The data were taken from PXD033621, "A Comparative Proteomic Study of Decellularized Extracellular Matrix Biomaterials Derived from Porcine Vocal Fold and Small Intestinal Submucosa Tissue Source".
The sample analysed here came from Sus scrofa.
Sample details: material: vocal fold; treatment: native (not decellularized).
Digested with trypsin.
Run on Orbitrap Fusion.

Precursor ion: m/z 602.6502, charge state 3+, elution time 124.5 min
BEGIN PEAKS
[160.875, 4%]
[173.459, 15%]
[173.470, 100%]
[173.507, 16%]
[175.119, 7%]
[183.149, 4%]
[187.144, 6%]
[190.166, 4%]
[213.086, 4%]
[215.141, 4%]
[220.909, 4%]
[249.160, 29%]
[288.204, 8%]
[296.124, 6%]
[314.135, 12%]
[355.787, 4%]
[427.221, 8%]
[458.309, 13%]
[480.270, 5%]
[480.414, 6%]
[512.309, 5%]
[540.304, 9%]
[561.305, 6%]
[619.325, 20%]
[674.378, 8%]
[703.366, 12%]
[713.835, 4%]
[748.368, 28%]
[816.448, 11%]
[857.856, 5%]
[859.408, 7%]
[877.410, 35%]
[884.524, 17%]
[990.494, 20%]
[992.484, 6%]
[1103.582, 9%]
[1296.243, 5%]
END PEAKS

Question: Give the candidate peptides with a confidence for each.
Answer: YLPDTLLLEEC[Carboxymethyl]GLLR (prob. 99%)

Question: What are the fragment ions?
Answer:
  175.119 y1
  187.144 TL-CO internal
  213.086 PD internal
  215.141 TL internal
  249.160 a2
  288.204 y2
  296.124 PDT-H2O internal
  314.135 PDT internal
  427.221 LPDT internal
  458.309 y4
  540.304 PDTLL internal
  619.325 y5
  703.366 b6
  748.368 y6
  816.448 b7
  859.408 y7-H2O
  877.410 y7
  990.494 y8
  1103.582 y9

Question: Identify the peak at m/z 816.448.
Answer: The peak at m/z 816.448 is assigned to b7, which represents the first 7 residues (YLPDTLL), charge 1+.

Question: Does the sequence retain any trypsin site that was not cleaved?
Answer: Zero missed sites.

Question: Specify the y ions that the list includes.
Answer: y1, y2, y4, y5, y6, y7, y8 and y9.